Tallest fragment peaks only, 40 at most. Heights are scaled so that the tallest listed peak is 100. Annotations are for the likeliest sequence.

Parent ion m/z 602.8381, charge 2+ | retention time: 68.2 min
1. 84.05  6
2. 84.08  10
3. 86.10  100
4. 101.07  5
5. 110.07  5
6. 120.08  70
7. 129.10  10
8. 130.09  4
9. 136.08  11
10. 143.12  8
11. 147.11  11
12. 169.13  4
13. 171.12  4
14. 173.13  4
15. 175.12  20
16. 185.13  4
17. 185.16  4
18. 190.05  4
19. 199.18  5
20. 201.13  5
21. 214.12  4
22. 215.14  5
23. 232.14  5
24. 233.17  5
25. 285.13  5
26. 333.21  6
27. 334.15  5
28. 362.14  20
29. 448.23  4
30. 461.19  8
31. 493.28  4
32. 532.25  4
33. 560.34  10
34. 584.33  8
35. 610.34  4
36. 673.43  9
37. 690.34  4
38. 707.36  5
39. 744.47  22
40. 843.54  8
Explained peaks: 84.05: immonium Q-NH3 | 84.08: immonium K-NH3 | 86.10: immonium L/I | 101.07: immonium Q | 120.08: immonium F | 129.10: y1-H2O | 130.09: y1-NH3 | 143.12: internal VA-CO | 147.11: y1 | 171.12: internal VA | 185.13: internal AI | 333.21: y3 | 362.14: b3 | 560.34: y5 | 673.43: y6 | 744.47: y7 | 843.54: y8
Candidates, best first:
1. [Formyl]-DAFVAIVQSVK - fair

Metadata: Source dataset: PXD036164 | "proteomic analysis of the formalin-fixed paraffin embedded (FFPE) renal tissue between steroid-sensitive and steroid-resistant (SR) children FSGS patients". This sample is of Homo sapiens origin. Experimental condition: material: kidney biopsy, formalin-fixed paraffin-embedded; clinical group: focal segmental glomerulosclerosis (children). Protease for the digest: trypsin. Fragmentation by HCD; spectra measured on Q Exactive HF.